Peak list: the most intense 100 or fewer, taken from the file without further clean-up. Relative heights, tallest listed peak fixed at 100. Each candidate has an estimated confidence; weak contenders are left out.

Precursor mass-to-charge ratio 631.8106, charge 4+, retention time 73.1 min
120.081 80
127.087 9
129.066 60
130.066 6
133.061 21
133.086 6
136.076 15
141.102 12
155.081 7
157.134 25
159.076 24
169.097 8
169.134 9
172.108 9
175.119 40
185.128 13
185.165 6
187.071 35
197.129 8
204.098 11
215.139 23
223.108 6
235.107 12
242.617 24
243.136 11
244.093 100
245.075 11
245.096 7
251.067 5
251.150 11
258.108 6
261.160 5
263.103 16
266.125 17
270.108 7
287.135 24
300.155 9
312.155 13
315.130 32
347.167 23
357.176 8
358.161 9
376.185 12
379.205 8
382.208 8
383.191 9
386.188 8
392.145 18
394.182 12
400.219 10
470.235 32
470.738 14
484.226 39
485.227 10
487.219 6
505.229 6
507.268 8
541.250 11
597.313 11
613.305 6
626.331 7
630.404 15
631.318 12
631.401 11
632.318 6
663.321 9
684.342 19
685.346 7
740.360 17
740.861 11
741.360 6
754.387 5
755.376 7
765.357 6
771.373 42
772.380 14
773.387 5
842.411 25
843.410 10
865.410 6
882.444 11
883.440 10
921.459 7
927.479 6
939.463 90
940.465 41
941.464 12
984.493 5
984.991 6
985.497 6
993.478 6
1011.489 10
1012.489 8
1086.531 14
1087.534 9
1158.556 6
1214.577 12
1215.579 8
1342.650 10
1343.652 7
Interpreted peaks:
* 175.12 = y1 +R
* 347.17 = y3 +GD
* 484.23 = y4 +H
* 242.62 = y4++
* 597.31 = y5 +I
* 684.34 = y6 +S
* 771.37 = y7 +S
* 386.19 = y7++
* 842.41 = y8 +A
* 939.46 = y9 +P
* 470.24 = y9++
* 1086.53 = y10 +F
* 1342.65 = y12 +QQ
* 740.36 = y13++ +H
* 984.49 = y17++
* 129.07 = b2 +GA
* 244.09 = b3 +D
* 315.13 = b4 +A
* 921.46 = y9-H2O
* 663.32 = y12-NH3++
* 287.14 = a4
* 141.10 = internal PA-CO
* 157.13 = internal AL-CO
* 159.08 = internal AS
* 169.10 = internal PA
* 185.13 = internal AL
* 187.07 = internal AD
* 215.14 = internal LE-CO
* 235.11 = internal DF-CO
* 243.14 = internal LE
* 245.08 = internal ED
* 251.15 = internal IH
* 258.11 = internal ADA
* 261.16 = internal FL
* 263.10 = internal DF
* 266.13 = internal HQ
* 300.16 = internal DAL
* 358.16 = internal LED
* 376.19 = internal DFL
* 379.21 = internal IHQ
* 392.15 = internal EDF
* 394.18 = internal HQQ
* 505.23 = internal LEDF
* 507.27 = internal IHQQ
* 541.25 = internal HQQF
* 120.08 = F immonium
* 245.10 = b3 13C
* 470.74 = y9++ 13C
* 485.23 = y4 13C
* 685.35 = y6 13C
* 740.86 = y13++ 13C
* 741.36 = y13++ 13C2
* 772.38 = y7 13C
* 773.39 = y7 13C2
* 843.41 = y8 13C
* 940.47 = y9 13C
* 941.46 = y9 13C2
* 984.99 = y17++ 13C
* 985.50 = y17++ 13C2
* 1087.53 = y10 13C
* 1343.65 = y12 13C
First choice: GADALEDFLIHQQFPASSIHGDR
Match probability: 0.99
Could also be: -
Modified residues: none | Monoisotopic mass: 2523.2142 Da | Matched intensity: 78% | Cleavages seen: 15 of 22 | Protein: RNA helicase (PTSG_06940, F2UF88) | Residues: 487-509 | Taxon: Salpingoeca rosetta

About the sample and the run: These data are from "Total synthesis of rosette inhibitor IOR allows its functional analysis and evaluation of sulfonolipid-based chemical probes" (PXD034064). Proteins were subjected to digestion with trypsin.